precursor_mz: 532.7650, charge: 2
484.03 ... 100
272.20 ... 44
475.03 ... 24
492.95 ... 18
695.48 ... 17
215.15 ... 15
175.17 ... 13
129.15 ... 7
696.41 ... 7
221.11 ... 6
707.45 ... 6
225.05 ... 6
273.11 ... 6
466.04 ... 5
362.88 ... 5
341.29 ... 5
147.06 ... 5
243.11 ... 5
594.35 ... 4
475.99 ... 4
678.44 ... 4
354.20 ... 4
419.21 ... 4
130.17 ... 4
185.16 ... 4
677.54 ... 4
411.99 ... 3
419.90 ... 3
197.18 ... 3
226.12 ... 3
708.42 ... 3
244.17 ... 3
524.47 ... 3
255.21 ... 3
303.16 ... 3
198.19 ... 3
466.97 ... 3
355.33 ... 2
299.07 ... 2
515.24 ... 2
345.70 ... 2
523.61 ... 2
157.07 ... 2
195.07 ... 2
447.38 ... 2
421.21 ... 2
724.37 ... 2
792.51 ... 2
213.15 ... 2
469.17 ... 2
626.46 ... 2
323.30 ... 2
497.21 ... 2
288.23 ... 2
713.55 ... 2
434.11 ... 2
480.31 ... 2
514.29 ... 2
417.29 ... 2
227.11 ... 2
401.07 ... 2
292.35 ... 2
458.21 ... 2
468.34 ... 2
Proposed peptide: RDLK(ac)APS(ph)R (45%) or (ac)-RDLKAPS(ph)R (20%) or QLTDMGFPR (10%)
Peaks accounted for, taking the likeliest candidate: 129.15 [a1] | 175.17 [y1] | 255.21 [b2-NH3] | 272.20 [b2] | 341.29 [y3-H3PO4] | 421.21 [y3-H2O] | 484.03 [parent-H3PO4(2+)] | 626.46 [b5] | 695.48 [y6-H3PO4] | 696.41 [y6-H3PO4 M+1] | 792.51 [b7-H3PO4]

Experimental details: Species sampled: Mus musculus. The instrument in this experiment was Orbitrap Fusion Lumos. Fragment tolerance: 0.5 m/z.